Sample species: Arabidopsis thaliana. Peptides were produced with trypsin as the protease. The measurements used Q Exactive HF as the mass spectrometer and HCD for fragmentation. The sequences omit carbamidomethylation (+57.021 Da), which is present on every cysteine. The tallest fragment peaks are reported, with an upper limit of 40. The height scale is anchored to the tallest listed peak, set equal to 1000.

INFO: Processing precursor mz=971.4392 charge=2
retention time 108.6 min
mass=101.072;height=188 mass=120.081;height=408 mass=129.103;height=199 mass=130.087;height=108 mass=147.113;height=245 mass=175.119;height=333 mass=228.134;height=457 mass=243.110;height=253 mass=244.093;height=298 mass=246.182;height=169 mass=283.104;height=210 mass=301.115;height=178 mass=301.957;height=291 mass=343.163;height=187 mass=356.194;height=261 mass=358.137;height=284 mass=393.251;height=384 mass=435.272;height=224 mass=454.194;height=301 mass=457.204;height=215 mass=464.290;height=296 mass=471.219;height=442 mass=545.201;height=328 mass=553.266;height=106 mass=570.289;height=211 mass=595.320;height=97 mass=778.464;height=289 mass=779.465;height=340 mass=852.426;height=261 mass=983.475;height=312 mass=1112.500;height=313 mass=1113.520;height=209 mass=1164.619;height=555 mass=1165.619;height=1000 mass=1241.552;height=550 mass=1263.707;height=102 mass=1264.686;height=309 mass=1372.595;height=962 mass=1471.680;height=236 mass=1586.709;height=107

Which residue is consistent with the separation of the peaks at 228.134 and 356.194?
The interval measures 128.060 and matches glutamine (Q), residue mass 128.059.

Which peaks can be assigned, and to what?
y1 at 147.113 | y2 at 246.182 | y3 at 393.251 | y4 at 464.290 | y5 at 595.320 | y7 at 852.426 | y8 at 983.475 | y9 at 1112.500 | y10 at 1241.552 | y11 at 1372.595 | y12 at 1471.680 | y13 at 1586.709 | b2 at 228.134 | b3 at 356.194 | b4 at 471.219 | b5 at 570.289 | y1-H2O at 129.103 | y1-NH3 at 130.087 | b4-NH3 at 454.194 | b5-NH3 at 553.266 | int NQ at 243.110 | int QD at 244.093 | int QDV at 343.163 | int NQD at 358.137 | int NQDV at 457.204 | Imm-Q at 101.072 | Imm-F at 120.081

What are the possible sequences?
LNQDVMEEMEQMAFVK (0.99)

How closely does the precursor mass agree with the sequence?
The m/z calculates to 971.4414, so the error is -2.2 ppm.